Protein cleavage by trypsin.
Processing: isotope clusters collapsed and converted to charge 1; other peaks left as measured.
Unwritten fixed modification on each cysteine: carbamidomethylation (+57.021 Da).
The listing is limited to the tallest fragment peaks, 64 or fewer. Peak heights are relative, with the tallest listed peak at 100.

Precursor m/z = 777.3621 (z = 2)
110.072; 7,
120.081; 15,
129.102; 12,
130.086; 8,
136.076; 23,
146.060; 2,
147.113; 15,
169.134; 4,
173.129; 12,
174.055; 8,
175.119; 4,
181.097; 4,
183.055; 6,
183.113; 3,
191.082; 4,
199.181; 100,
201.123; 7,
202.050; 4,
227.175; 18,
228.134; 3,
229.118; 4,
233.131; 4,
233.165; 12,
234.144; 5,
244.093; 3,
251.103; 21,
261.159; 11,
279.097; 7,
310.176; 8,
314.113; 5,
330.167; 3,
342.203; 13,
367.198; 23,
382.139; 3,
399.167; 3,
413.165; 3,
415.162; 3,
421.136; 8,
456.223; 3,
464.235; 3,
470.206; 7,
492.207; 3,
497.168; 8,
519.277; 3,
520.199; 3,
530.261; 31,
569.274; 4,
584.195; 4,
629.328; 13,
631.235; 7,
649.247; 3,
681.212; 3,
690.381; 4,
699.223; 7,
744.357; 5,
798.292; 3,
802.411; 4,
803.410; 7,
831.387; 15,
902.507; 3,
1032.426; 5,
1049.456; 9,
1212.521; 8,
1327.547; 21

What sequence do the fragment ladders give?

The 2+ precursor ion, m/z 777.3621, has neutral mass 1552.710 Da.

The y series goes from the C-terminus, and its starting value is water plus a proton (19.018):
y1 147.113: +128.095 = K
y2 310.176: +163.063 = Y
y3 367.198: +57.022 = G
y4 530.261: +163.063 = Y
y5 629.328: +99.067 = V
y6 744.357: +115.029 = D
y7 831.387: +87.030 = S
y? 1049.456: +218.069 = possibly A + M(+15.99), or M + S (order not shown)
y? 1212.521: +163.065 = Y
y? 1327.547: +115.026 = D
Spacing between the final y ion and MH+: 226.17 = tentatively L/I + L/I

b ladder as read from the N-terminus, with a proton (1.007) as the base:
b2 227.175: +226.168 = tentatively L/I + L/I
b3 342.203: +115.028 = D

So far the sequence reads {226.168}DY{218.069}SDVYGYK, with masses in place of the unread parts.

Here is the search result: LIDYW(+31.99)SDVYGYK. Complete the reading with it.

226.168 Da is LI, whose residues add up to 226.168.
218.069 Da is W(+31.99), whose residues add up to 218.069.
Calculated mass 1552.709 Da; observed 1552.710 Da.

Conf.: probable
Fragment matches: 147.113 -> y1; 310.176 -> y2; 367.198 -> y3; 530.261 -> y4; 629.328 -> y5; 744.357 -> y6; 831.387 -> y7; 1049.456 -> y8; 1212.521 -> y9; 1327.547 -> y10; 227.175 -> b2; 342.203 -> b3; 129.102 -> y1-H2O; 130.086 -> y1-NH3; 1032.426 -> y8-NH3; 199.181 -> a2; 201.123 -> internal ID-CO; 229.118 -> internal ID; 251.103 -> internal DY-CO; 279.097 -> internal DY; 382.139 -> internal YW(+31.99); 421.136 -> internal W(+31.99)SD; 497.168 -> internal DYW(+31.99); 584.195 -> internal DYW(+31.99)S; 136.076 -> imm. Y